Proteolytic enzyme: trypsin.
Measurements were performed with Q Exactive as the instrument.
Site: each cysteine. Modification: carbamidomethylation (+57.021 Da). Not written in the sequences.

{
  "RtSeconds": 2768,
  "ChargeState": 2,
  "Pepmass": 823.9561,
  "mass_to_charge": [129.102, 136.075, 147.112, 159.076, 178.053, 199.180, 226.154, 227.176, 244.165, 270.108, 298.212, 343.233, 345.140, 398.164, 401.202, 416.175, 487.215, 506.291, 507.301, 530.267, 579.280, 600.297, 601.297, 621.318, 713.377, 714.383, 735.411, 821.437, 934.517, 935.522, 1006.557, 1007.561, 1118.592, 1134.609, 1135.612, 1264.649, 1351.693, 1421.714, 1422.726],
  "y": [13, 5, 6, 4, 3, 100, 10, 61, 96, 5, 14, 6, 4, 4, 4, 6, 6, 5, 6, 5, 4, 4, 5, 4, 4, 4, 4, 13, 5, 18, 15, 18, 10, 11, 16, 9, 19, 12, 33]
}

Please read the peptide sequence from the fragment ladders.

Precursor m/z = 823.9561, charge = 2+, neutral mass = 1645.898 Da.

y series, C-terminal residue first, counted from water plus a proton (19.018):
y1 147.112: +128.094 = K
y2 244.165: +97.053 = P
y3 343.233: +99.068 = V
y4 506.291: +163.058 = Y
y5 621.318: +115.027 = D
y7 821.437: +200.119 = possibly L/I + S, or T + V
y8 934.517: +113.080 = L/I
The whole peptide (MH+) lies 712.39 above the last y ion, matching an unassigned stretch

In the b series, reading runs from the N-terminus and begins at a proton (1.007):
b2 227.176: +226.169 = tentatively L/I + L/I
b3 298.212: +71.036 = A
b ion 713.377: +415.165 = an unassigned stretch

Together the steps give [226.169 Da]A[415.165 Da]L[200.119 Da]DYVPK, with each open stretch written as its mass. L stands for leucine or isoleucine, which have the same mass.

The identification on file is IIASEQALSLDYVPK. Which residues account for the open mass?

226.169 Da is II, whose residues add up to 226.168.
415.165 Da is SEQA, whose residues add up to 415.170.
200.119 Da is SL, whose residues add up to 200.116.
Peptide mass: 1645.893 Da (calculated).

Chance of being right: 99%
Assignments: a2 199.180, y2 244.165, b2 227.176, b3 298.212, y1-H2O 129.102, y7 821.437, y2-H2O 226.154, y1 147.112, y3 343.233, int ASEQ 416.175, y8 934.517, imm(Y) 136.075, y4 506.291, y5 621.318, int IASE 401.202, int AS 159.076, b7 713.377, int SEQ 345.140